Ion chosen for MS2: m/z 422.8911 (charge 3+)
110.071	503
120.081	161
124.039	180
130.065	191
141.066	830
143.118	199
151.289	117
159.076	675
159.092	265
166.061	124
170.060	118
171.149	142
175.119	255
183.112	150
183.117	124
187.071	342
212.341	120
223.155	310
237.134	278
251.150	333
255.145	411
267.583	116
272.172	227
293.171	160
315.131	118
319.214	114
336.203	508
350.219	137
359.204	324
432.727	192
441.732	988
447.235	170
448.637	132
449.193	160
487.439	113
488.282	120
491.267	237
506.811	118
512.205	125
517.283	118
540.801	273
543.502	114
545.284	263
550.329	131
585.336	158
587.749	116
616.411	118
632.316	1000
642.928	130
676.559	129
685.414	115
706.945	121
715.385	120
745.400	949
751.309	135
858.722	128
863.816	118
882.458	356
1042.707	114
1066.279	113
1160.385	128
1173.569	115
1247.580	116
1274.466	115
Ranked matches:
- GEVVHLSWSPR, 0.99
Mods: none; Share of listed intensity explained: 58%; Bonds covered: 9 of 10; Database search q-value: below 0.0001; Source protein: procollagen-proline 4-dioxygenase (CHLRE_03g160200v5, A8J7D3); Location: 40-50
Explained peaks: immonium H 110.07, a2 159.08, immonium W 159.09, y1 175.12, b2 187.07, HL-CO internal 223.16, VH internal 237.13, HL internal 251.15, y2-NH3 255.15, y2 272.17, VVH internal 336.20, VHL internal 350.22, y3 359.20, y7-H2O²⁺ 432.73, y7²⁺ 441.73, y8²⁺ 491.27, y9²⁺ 540.80, y4 545.28, y5 632.32, y6 745.40, y7 882.46

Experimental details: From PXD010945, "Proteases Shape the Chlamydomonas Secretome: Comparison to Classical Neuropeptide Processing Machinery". Taxon: Chlamydomonas reinhardtii. Digestion of the proteins employed trypsin. The instrument in this experiment was Orbitrap Fusion.